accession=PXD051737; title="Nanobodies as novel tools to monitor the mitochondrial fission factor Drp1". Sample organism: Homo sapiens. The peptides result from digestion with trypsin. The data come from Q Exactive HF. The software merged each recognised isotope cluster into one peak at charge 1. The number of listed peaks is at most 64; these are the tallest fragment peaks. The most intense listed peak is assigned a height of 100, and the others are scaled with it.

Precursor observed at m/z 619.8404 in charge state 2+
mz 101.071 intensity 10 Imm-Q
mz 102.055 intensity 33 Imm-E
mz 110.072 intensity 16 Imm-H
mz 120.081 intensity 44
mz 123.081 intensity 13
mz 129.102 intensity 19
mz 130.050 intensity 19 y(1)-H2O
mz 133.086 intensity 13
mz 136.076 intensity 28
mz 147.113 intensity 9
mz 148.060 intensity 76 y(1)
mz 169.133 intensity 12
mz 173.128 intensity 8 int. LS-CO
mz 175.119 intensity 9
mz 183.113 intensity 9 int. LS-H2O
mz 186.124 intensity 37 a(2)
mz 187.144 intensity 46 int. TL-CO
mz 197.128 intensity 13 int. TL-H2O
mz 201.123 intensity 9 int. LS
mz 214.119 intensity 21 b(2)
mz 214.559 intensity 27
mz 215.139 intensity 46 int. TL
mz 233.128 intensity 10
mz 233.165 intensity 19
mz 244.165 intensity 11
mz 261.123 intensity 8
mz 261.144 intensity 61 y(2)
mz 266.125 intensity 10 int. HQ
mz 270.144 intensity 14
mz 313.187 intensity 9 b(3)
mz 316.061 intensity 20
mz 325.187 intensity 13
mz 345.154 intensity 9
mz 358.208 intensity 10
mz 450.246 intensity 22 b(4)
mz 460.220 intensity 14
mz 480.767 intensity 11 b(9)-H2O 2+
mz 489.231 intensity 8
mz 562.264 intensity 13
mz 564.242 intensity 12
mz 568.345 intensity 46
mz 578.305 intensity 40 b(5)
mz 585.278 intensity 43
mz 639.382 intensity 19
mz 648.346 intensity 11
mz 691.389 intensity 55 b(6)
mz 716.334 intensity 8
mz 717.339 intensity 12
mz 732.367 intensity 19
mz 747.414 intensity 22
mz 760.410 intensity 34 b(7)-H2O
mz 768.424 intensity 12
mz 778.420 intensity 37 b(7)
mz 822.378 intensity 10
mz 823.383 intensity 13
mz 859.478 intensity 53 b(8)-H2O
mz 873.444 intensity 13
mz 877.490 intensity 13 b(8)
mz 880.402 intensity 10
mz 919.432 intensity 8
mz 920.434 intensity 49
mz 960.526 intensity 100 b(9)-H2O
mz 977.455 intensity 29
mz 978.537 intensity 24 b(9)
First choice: NVVHQLSVTLE
Reliability: 99%
Molecular formula: C54H91N15O18; Calculated mass: 1237.6667 Da; Mass error: -0.3 ppm; Explained intensity: 55%; Neutral mass: 1237.666 Da; Specificity: one end was not made by the enzyme